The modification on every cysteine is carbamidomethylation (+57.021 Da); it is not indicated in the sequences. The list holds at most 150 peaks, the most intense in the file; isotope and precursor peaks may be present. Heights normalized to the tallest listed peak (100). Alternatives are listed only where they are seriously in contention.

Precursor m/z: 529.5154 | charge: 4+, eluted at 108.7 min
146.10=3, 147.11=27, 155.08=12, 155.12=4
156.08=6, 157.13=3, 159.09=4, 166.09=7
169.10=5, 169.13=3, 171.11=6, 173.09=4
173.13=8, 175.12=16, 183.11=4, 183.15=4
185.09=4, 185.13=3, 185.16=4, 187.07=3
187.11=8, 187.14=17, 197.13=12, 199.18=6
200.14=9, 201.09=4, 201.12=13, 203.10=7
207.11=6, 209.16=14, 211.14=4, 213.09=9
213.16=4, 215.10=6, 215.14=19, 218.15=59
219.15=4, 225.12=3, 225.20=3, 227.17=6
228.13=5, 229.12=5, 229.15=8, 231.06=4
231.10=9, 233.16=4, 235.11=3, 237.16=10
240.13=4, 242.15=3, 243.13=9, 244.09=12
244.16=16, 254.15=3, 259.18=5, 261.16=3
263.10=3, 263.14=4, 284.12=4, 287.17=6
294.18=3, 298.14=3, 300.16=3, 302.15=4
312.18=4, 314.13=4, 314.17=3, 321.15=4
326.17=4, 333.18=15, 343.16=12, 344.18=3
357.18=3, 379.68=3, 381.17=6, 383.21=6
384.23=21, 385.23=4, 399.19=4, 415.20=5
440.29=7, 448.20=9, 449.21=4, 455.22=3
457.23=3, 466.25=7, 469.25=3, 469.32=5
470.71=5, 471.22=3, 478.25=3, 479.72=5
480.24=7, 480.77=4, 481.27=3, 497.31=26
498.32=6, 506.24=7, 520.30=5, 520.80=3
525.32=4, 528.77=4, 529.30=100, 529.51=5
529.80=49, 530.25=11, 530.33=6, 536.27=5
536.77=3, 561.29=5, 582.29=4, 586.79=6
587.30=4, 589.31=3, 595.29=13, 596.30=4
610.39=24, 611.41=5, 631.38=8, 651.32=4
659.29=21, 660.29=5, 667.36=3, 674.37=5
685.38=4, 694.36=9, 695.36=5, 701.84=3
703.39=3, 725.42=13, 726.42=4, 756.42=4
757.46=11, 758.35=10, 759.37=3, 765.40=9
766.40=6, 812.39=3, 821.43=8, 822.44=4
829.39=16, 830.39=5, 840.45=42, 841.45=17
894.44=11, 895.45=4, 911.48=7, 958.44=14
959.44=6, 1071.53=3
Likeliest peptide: VN(deam)QIGSLTETLEAVEM(ox)AHR
Match confidence: high
Mods: deamidation on N2 and oxidation on M16
Monoisotopic mass: 2114.0314 Da
Error: +0.5 ppm
Share of listed intensity explained: 21%
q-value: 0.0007
Precursor neutral mass: 2114.032 Da
Residues whose order the peaks leave open: V1-N2, I4-L7, E15-M16
Annotation: {"175.12": "y1", "187.11": "a2", "215.10": "b2", "312.18": "y2", "321.15": "y5-H2O^2", "343.16": "b3", "379.68": "y6^2", "383.21": "y3", "415.20": "y7^2", "466.25": "y4-CH4SO", "470.71": "y8-H2O^2", "479.72": "y8^2", "529.51": "precursor^4", "536.27": "y9^2", "536.77": "y9^2 iso1", "582.29": "b6-H2O", "586.79": "y10^2", "587.30": "y10^2 iso1", "595.29": "y5-CH4SO", "651.32": "y11^2", "659.29": "y5", "660.29": "y5 iso1", "694.36": "y6-CH4SO", "695.36": "y6-CH4SO iso1", "701.84": "y12^2", "758.35": "y6", "765.40": "y7-CH4SO", "766.40": "y7-CH4SO iso1", "829.39": "y7", "830.39": "y7 iso1", "894.44": "y8-CH4SO", "895.45": "y8-CH4SO iso1", "958.44": "y8", "959.44": "y8 iso1", "1071.53": "y9"}

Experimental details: The sample was digested using trypsin. Instrument: Q Exactive Plus (fragmentation by HCD).